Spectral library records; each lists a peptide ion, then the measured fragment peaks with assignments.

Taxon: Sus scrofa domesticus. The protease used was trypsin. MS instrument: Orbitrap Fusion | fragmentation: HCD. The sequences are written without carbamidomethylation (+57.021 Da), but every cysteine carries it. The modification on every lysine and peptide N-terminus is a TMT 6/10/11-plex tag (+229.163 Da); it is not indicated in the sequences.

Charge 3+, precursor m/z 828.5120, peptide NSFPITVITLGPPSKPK
(110.0711 10)
(120.0806 16) "imm. F"
(173.4863 15)
(173.4956 100)
(175.1186 17)
(230.1698 91) "intact tag"
(248.1804 50)
(294.1810 13) "int PIT-H2O"
(312.1915 13) "int PIT"
(315.2587 11)
(338.1868 19)
(343.2542 16)
(344.2132 17) "b1"
(363.1980 9)
(376.2754 37) "y1"
(403.2502 12) "a2"
(431.2452 29) "b2"
(436.2472 35)
(445.2508 15)
(472.2975 11)
(473.3283 60) "y2"
(475.3433 18)
(485.7813 29)
(508.3419 11)
(550.3177 15) "a3"
(556.3655 73) "y6++"
(558.3510 12)
(578.3132 80) "b3"
(584.8760 42) "y7++"
(641.4153 10) "y8++"
(675.3647 11) "b4"
(696.4261 15)
(788.4496 32) "b5"
(871.4856 28) "b6-H2O"
(889.4974 41) "b6"
(970.5600 11) "b7-H2O"
(988.5657 35) "b7"
(1014.6645 17) "y5"
(1111.7223 25) "y6"
(1168.7458 22) "y7"
Confidence: 99%

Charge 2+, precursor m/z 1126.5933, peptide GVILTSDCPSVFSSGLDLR
(158.0919 4) "y1-NH3"
(173.4922 24)
(175.1185 23) "y1"
(188.1590 2)
(230.1697 33) "intact tag"
(259.1964 5) "a1"
(271.1761 6) "y2-NH3"
(287.1912 26) "b1"
(288.2025 100) "y2"
(345.1960 3)
(358.2645 31) "a2"
(386.2026 4) "y3-NH3"
(386.2594 63) "b2"
(403.2297 4) "y3"
(471.3486 11) "a3"
(498.3591 2)
(499.3434 51) "b3"
(573.3357 2) "y5"
(584.4318 4) "a4"
(612.4269 33) "b4"
(660.3660 3) "y6"
(685.4810 3) "a5"
(713.4744 15) "b5"
(727.3271 3)
(729.4385 4)
(747.3981 5) "y7"
(757.4019 3)
(782.4958 3) "b6-H2O"
(800.5058 5) "b6"
(821.9205 4)
(894.4655 6) "y8"
(915.5320 29) "b7"
(1047.5677 6) "a8"
(1075.5619 9) "b8"
(1117.5830 4) "prec-H2O++"
(1177.6174 8) "y11"
(1259.6461 3) "b10"
(1337.6462 11) "y12"
(1358.7194 2) "b11"
(1539.7109 2) "y14"
Confidence: 99%

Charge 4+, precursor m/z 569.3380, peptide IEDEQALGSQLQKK
(101.0706 13) "imm. Q"
(102.0546 9) "imm. E"
(110.0709 24)
(120.0804 21)
(173.4937 47)
(175.1183 18)
(230.1694 65) "intact tag"
(248.1800 39)
(274.1865 34)
(315.2582 9) "a1"
(331.2173 11)
(343.2532 18) "b1"
(354.1857 16)
(358.6864 9)
(365.2373 15)
(367.2694 16) "y2++"
(376.2749 43) "y1"
(431.2986 36) "y3++"
(472.2961 22) "b2"
(487.8409 38) "y4++"
(499.3066 21)
(530.7751 13)
(552.3704 11)
(587.3228 70) "b3"
(595.3850 26) "y6++"
(614.8903 12) "y7-H2O++"
(623.3951 9)
(623.8962 100) "y7++"
(646.3746 35)
(676.3232 33)
(680.4375 26) "y8++"
(715.9560 11) "y9++"
(716.3649 45) "b4"
(717.4171 10)
(733.3912 15)
(844.4220 51) "b5"
(898.4347 9) "b6-NH3"
(915.4628 49) "b6"
(1089.6608 11)
(1092.6638 11)
Confidence: 99%

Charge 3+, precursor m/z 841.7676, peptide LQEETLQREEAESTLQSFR
(120.0804 13) "imm. F"
(173.4870 32)
(173.4966 100)
(175.1184 32) "y1"
(230.1693 89) "intact tag"
(248.1802 12)
(315.2576 19) "a1"
(343.2531 34) "b1"
(376.2739 17)
(471.3126 20) "b2"
(537.2740 12) "y4"
(600.3523 20) "b3"
(629.3469 12)
(629.5515 17)
(729.3949 34) "b4"
(743.3865 19) "b10++"
(786.1825 29)
(786.4348 13)
(788.9542 18)
(827.0911 16)
(830.4419 41) "b5"
(836.0931 22) "prec-NH3+++"
(838.4387 29) "y7"
(843.4263 20) "b12++"
(847.4241 15) "y14++"
(887.4390 12)
(897.9503 28) "y15++"
(928.4600 19) "b14-H2O++"
(928.9615 27) "b14-NH3++"
(937.4682 33) "b14++"
(943.5286 22) "b6"
(967.4845 20) "y8"
(1038.5194 24) "y9"
(1058.0443 14) "b16++"
(1091.0181 14) "y18++"
(1091.5201 31) "y18++ iso1"
(1092.5482 12) "b17-H2O++"
(1175.0721 16)
(1183.5840 28)
(1184.0842 50)
Confidence: 99%

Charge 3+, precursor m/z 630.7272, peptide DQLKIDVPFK
(110.0711 20)
(120.0806 15) "imm. F"
(136.0754 23)
(173.4900 22)
(175.0863 16)
(175.1185 23)
(188.1593 8)
(230.1698 87) "intact tag"
(248.1804 35)
(345.1966 17) "b1"
(376.2755 52) "y1"
(428.2614 50)
(444.2650 10)
(447.3126 8)
(464.2712 10)
(472.3028 20) "b4++"
(473.2558 35) "b2"
(495.7756 22)
(539.2922 11)
(558.3459 9) "a3"
(575.8188 9)
(577.3542 18) "b6-H2O++"
(580.8102 12)
(586.3562 100) "b6++"
(589.8157 30)
(596.3128 8)
(620.3967 53) "y3"
(635.8926 11) "b7++"
(646.3575 14)
(657.4132 12)
(676.4233 12)
(687.8766 16)
(688.3781 17)
(713.3943 11)
(719.4647 28) "y4"
(834.4933 9) "y5"
(867.0241 30)
(868.5277 33)
(1017.5892 9)
(1171.7075 8) "b6"
Confidence: 99%